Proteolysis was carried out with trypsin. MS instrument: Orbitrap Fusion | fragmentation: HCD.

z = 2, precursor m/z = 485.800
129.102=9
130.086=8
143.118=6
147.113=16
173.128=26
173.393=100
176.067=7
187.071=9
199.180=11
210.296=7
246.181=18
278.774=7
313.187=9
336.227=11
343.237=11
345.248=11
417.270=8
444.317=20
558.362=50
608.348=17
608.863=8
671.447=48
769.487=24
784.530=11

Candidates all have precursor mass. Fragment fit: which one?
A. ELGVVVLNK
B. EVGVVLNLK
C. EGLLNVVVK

Candidate C, EGLLNVVVK.

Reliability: confident, 99%
Peak labels:
558.362	y5
671.447	y6
444.317	y4
246.181	y2
608.348	b6-H2O
147.113	y1
345.248	y3
784.530	y7
336.227	y6++
313.187	internal NVV
129.102	y1-H2O
187.071	b2
130.086	y1-NH3